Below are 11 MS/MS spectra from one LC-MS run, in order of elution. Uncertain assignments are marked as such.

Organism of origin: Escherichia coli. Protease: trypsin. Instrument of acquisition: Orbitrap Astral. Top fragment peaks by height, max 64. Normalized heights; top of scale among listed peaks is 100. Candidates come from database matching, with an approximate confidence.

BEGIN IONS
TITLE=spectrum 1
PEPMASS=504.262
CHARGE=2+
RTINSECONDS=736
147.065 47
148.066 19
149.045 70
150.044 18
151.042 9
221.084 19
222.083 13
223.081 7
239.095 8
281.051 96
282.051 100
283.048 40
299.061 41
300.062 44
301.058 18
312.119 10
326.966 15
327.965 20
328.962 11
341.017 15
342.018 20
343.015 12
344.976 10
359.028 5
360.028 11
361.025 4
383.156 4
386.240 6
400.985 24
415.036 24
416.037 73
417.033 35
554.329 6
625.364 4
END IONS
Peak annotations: 312.119 = b3, 383.156 = b4, 386.240 = y4, 554.329 = y6, 625.364 = y7
Candidate: [-17.0265]-QEAAAPAPAAK [0.90]
Mods: cyclisation to pyroglutamate on the N-terminus | Formula: C44H70N12O15 | Calculated monoisotopic mass: 1006.5084 Da | Bonds covered: 4 of 10 | Observed mass: 1006.509 Da

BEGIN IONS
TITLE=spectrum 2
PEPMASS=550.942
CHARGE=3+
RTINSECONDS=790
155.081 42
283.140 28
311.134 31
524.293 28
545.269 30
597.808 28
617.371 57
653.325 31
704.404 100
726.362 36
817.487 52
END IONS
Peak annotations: 311.134 = b4-NH3, 524.293 = y9 2+, 545.269 = precursor-NH3 3+, 597.808 = y10 2+, 617.371 = y5, 653.325 = y11-H2O 2+, 704.404 = y6, 726.362 = y13 2+, 817.487 = y7
Candidate: QAGAEM[+15.9949]TELSTNVKR [0.90]
Mods: oxidation on M6 | Formula: C66H115N21O26S | Calculated monoisotopic mass: 1649.8043 Da | Bonds covered: 6 of 14 | Observed mass: 1649.804 Da

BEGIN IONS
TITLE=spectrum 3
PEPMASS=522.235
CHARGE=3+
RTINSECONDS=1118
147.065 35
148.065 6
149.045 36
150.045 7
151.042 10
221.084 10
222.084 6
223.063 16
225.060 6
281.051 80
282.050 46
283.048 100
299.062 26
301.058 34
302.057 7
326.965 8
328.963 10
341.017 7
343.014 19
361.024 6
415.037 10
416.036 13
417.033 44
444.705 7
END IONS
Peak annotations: no ion series assigned
Candidate: unidentified
Observed mass: 1563.683 Da

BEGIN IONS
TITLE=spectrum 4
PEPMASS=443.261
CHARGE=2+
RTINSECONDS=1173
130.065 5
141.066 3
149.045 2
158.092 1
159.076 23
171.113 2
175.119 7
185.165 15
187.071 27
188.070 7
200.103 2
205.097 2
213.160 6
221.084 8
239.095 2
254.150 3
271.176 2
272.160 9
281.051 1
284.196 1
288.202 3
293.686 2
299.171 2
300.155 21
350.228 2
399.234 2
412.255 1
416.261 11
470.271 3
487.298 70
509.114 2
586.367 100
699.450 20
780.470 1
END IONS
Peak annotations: 158.092 = y1-NH3, 159.076 = a2, 171.113 = int VA, 175.119 = y1, 185.165 = int IV-CO, 187.071 = b2, 200.103 = int AQ, 213.160 = int IV, 271.176 = y2-NH3, 272.160 = a3, 284.196 = int AIV, 288.202 = y2, 293.686 = y5 2+, 299.171 = int VAQ, 300.155 = b3, 350.228 = y6 2+, 399.234 = y3-NH3, 412.255 = int IVAQ, 416.261 = y3, 470.271 = y4-NH3, 487.298 = y4, 586.367 = y5, 699.450 = y6
Candidate: DAIVAQLR [0.99]
Mods: none | Formula: C38H68N12O12 | Calculated monoisotopic mass: 884.5080 Da | Bonds covered: 6 of 7 | Observed mass: 884.507 Da

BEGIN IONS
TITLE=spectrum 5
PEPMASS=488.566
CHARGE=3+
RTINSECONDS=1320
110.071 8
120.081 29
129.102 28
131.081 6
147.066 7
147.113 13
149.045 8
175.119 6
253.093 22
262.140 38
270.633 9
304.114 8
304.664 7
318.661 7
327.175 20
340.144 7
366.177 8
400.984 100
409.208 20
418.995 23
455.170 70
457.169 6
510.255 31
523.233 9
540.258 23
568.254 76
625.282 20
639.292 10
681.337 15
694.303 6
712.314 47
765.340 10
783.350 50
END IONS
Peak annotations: 110.071 = imm. H, 120.081 = imm. F, 129.102 = y1-H2O, 147.113 = y1, 253.093 = int HD, 262.140 = y2, 304.114 = int SDT, 340.144 = b3, 366.177 = int HDI, 409.208 = y3, 455.170 = b4, 510.255 = y4, 540.258 = a5, 568.254 = b5, 625.282 = y5, 681.337 = b6, 694.303 = y6-H2O, 712.314 = y6, 765.340 = y7-H2O, 783.350 = y7
Candidate: AMHDIIASDTFDK [0.99]
Mods: none | Formula: C63H98N16O22S | Calculated monoisotopic mass: 1462.6762 Da | Bonds covered: 10 of 12 | Observed mass: 1462.676 Da

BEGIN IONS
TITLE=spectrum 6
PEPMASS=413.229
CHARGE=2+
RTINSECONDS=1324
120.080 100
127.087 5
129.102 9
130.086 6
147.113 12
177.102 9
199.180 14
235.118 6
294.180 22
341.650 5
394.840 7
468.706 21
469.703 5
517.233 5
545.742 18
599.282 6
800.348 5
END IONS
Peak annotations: no ion series assigned
Candidate: no confident match
Observed mass: 824.443 Da

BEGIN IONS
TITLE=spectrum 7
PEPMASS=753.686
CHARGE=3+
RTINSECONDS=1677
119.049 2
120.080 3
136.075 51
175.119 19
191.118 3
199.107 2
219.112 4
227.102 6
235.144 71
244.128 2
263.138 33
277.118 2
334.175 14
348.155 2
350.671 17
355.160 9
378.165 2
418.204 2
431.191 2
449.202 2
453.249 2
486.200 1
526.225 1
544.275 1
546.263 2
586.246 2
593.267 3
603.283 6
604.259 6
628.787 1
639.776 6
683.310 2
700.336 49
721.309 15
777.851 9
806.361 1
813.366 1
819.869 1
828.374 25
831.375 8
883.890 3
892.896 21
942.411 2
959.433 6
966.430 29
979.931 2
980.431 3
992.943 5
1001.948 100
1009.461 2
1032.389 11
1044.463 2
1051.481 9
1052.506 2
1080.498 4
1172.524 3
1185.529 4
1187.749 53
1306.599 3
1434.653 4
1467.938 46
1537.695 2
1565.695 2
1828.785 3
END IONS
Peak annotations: 120.080 = imm. F, 136.075 = imm. Y, 175.119 = y1, 191.118 = int AF-CO, 219.112 = int AF, 235.144 = a2, 263.138 = b2, 277.118 = int FE, 334.175 = b3, 348.155 = int AFE, 350.671 = y6 2+, 378.165 = int FET, 418.204 = y3, 449.202 = int AFET, 486.200 = int EQMP, 526.225 = int PGQQD, 546.263 = y4, 603.283 = y5, 683.310 = y6-NH3, 700.336 = y6, 813.366 = y7-H2O, 831.375 = y7, 942.411 = y8-NH3, 959.433 = y8
Candidate: YVAFETIYAP[+15.9949]EQMPGQQDR [0.99]
Mods: oxidation on P10 | Formula: C100H147N25O33S | Calculated monoisotopic mass: 2258.0314 Da | Bonds covered: 9 of 18 | Observed mass: 2258.036 Da

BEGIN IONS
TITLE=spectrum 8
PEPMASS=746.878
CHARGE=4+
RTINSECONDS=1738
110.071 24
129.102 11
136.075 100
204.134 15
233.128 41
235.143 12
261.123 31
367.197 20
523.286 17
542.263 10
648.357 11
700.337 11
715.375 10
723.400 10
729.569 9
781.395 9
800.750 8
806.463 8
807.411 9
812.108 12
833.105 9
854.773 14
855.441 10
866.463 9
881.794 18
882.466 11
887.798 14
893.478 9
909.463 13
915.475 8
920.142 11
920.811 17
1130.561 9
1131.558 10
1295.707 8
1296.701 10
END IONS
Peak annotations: 110.071 = imm. H, 129.102 = y1-H2O, 136.075 = imm. Y, 204.134 = y2, 233.128 = a2, 261.123 = b2, 367.197 = y3, 523.286 = y5, 723.400 = y7, 781.395 = y14-NH3 2+, 1131.558 = b19 2+
Candidate: YPYVEGLRLDEAM[+15.9949]HPLTLM[+15.9949]TVGVYGK [0.60]
Observed mass: 2983.483 Da

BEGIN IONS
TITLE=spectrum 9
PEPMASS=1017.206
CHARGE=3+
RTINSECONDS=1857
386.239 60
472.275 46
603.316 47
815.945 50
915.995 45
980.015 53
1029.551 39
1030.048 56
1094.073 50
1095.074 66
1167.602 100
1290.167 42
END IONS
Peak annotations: 386.239 = y4, 472.275 = b5, 603.316 = b6, 815.945 = y18 2+, 980.015 = y22 2+, 1029.551 = y23 2+, 1030.048 = y23 2+ M+1, 1094.073 = y24 2+, 1167.602 = y25 2+
Candidate: TGSLIMIFEVEGAAPAAAPAKQEAAAPAPAAK [0.90]
Mods: none | Formula: C136H221N35O42S | Calculated monoisotopic mass: 3048.5954 Da | Bonds covered: 8 of 31 | Observed mass: 3048.596 Da

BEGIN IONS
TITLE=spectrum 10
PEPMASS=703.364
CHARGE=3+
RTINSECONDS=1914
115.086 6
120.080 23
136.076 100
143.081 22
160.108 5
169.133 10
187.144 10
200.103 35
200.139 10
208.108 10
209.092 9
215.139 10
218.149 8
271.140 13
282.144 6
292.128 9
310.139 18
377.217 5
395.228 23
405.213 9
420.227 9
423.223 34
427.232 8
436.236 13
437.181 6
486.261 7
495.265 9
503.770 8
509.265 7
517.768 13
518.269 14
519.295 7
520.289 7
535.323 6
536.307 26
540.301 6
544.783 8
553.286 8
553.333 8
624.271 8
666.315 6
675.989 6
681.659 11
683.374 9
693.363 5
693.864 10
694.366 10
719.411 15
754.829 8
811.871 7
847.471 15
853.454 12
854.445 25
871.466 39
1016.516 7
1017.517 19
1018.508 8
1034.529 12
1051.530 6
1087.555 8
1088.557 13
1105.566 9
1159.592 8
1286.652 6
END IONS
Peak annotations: 120.080 = imm. F, 200.139 = y2-H2O, 218.149 = y2, 420.227 = y4, 519.295 = y5, 719.411 = y7, 847.471 = y9, 1051.530 = y11
Candidate: EAPVTLEIGFGM[+15.9949]GASLVAMAK [0.90]
Mods: oxidation on M12 | Formula: C93H154N22O29S2 | Calculated monoisotopic mass: 2107.0693 Da | Bonds covered: 6 of 20 | Observed mass: 2107.070 Da

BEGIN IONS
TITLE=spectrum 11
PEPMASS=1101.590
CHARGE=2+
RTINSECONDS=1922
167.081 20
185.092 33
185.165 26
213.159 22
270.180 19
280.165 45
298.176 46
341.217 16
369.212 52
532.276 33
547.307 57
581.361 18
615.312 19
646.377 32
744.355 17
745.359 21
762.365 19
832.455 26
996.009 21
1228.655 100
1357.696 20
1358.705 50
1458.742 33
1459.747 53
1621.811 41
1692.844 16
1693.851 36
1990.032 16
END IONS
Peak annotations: 167.081 = int PS-H2O, 185.092 = int PS, 185.165 = a2, 213.159 = b2, 270.180 = int VGL, 280.165 = int IPS-H2O, 298.176 = int IPS, 369.212 = int PSIA, 532.276 = int PSIAY, 547.307 = y5, 581.361 = b6, 646.377 = y6, 832.455 = y7, 1228.655 = y11, 1357.696 = y12, 1458.742 = y13, 1459.747 = y13 M+1, 1621.811 = y14, 1692.844 = y15
Candidate: VIPSIAYTEPEVAWVGLTEK [0.90]
Mods: none | Formula: C103H160N22O31 | Calculated monoisotopic mass: 2201.1620 Da | Bonds covered: 9 of 19 | Observed mass: 2201.165 Da